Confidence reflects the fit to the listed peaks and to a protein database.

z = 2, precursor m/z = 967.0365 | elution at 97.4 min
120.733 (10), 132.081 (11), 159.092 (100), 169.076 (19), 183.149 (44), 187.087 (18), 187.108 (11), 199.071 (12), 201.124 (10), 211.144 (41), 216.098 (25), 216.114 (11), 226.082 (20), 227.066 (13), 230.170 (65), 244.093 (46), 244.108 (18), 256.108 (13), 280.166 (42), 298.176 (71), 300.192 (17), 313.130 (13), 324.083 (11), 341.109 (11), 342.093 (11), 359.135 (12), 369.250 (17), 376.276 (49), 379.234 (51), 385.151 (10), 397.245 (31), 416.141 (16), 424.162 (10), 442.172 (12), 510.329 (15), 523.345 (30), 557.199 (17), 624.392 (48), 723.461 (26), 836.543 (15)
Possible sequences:
1. NEDGWVPLSVLVTFK(tmt) (prob. 0.99)
Modified residues: a TMT 6/10/11-plex tag on K15; Molecular formula: C88[13C]4H142N19[15N]O25; Calculated mass: 1932.0560 Da; Precursor mass error: +1.3 ppm; Protein match: La protein homolog (La, P40796); Position in protein: 80-94; Organism: Drosophila melanogaster; Measured neutral mass: 1932.058 Da
Peaks accounted for: imm(W) = 159.092; int(PLS) = 298.176; tag ion = 230.170; y1+ = 376.276; y3+ = 624.392; b2+ = 244.093; int(PLS-H2O) = 280.166; int(VPLS) = 397.245; y2+ = 523.345; y4+ = 723.461; a2+ = 216.098; b2-H2O+ = 226.082; int(LSV) = 300.192; b4+ = 416.141; int(PLSVL) = 510.329; y5+ = 836.543; b2-NH3+ = 227.066; int(DGW) = 359.135; b3-H2O+ = 341.109; b3-NH3+ = 342.093

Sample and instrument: Species: Drosophila melanogaster. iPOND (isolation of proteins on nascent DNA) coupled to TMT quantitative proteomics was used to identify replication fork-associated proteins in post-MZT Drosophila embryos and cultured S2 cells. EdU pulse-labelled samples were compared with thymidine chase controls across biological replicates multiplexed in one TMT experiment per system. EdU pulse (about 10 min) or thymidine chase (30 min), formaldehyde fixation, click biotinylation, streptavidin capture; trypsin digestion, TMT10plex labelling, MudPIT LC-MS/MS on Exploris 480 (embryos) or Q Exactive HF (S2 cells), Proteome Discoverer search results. Conditions of this sample: material: whole embryos; time: 3-5 h after egg laying (post-MZT); extract: iPOND streptavidin pull-down of EdU-labelled nascent chromatin; multiplexed conditions: EdU pulse and thymidine chase replicates. Digestion: trypsin. Fragmentation: HCD.